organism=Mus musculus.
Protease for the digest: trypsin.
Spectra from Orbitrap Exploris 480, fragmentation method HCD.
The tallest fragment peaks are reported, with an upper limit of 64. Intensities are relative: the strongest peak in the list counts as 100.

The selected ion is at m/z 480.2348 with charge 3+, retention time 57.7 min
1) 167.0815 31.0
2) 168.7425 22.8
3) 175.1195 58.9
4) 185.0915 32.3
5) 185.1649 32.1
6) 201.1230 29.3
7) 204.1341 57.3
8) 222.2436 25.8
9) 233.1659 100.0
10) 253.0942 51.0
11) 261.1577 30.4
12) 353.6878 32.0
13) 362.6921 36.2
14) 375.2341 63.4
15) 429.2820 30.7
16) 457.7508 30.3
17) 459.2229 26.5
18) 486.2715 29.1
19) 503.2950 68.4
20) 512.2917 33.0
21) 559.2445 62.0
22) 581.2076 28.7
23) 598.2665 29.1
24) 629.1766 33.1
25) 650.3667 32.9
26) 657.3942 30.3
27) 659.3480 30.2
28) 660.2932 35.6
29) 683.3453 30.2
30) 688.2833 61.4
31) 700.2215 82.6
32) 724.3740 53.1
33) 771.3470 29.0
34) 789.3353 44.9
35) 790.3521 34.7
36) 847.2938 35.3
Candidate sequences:
- DRSAEETFQLSR [99%]
Mods: none
Molecular formula: C59H95N19O23
Theoretical neutral mass: 1437.6848 Da
Precursor mass error: -1.6 ppm
From protein: Syntaxin-binding protein 3 (Stxbp3, Q60770)
Residues: 462-473
Species: Mus musculus
Precursor neutral mass: 1437.683 Da
Explained peaks: 175.12 [y1] | 375.23 [y3] | 486.27 [y4-NH3] | 503.30 [y4] | 559.24 [b5] | 650.37 [y5] | 660.29 [a6] | 688.28 [b6] | 789.34 [b7]